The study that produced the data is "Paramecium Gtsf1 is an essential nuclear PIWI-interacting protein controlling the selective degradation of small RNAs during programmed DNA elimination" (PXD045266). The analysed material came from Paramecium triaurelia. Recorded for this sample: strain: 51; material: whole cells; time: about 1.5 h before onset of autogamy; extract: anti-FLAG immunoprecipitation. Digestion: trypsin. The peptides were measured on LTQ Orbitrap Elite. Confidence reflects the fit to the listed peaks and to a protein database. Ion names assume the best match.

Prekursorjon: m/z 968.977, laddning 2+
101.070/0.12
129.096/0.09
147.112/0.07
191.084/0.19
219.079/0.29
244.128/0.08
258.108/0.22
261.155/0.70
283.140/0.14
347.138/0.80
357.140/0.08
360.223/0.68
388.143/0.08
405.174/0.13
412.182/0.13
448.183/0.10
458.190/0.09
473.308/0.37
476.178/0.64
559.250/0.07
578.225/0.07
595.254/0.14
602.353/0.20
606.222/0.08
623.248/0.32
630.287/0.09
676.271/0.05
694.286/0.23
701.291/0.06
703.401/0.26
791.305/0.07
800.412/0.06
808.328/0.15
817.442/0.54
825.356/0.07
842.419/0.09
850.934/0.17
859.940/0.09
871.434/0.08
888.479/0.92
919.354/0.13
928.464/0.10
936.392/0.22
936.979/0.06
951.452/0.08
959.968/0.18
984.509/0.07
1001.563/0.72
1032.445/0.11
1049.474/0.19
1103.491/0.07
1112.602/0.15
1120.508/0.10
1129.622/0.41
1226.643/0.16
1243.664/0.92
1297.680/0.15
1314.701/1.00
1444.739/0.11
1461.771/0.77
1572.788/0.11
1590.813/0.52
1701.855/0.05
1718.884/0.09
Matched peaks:
mz,ion
147.112,y1 +K
261.155,y2 +N
360.223,y3 +V
473.308,y4 +I
602.353,y5 +E
703.401,y6 +T
817.442,y7 +N
888.479,y8 +A
1001.563,y9 +L
1129.622,y10 +Q
1243.664,y11 +N
1314.701,y12 +A
1461.771,y13 +F
1590.813,y14 +E
1718.884,y15 +Q
859.940,y15^2+
219.079,b2 +M(ox)A
347.138,b3 +Q
476.178,b4 +E
623.248,b5 +F
694.286,b6 +A
808.328,b7 +N
936.392,b8 +Q
1049.474,b9 +L
1120.508,b10 +A
244.128,y2-NH3
800.412,y7-NH3
1112.602,y10-NH3
1226.643,y11-NH3
1297.680,y12-NH3
1444.739,y13-NH3
1572.788,y14-H2O
1701.855,y15-NH3
850.934,y15-H2O^2+
283.140,b3-CH4SO
412.182,b4-CH4SO
559.250,b5-CH4SO
606.222,b5-NH3
630.287,b6-CH4SO
676.271,b6-H2O
791.305,b7-NH3
919.354,b8-NH3
1032.445,b9-NH3
1103.491,b10-NH3
191.084,a2
448.183,a4
595.254,a5
936.979,prec-CH4SO^2+
959.968,prec-H2O^2+
258.108,internal QE
405.174,internal QEF
101.070,imm(Q)
Top candidate: M(ox)AQEFANQLANTEIVNK (high)
Modified residues: oxidation on M1
Chemical formula: C82H133N23O29S
Theoretical neutral mass: 1935.9360 Da
Share of listed intensity explained: 94%
Bonds covered: 15 of 16
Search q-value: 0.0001
Order taken from the database: M1-A2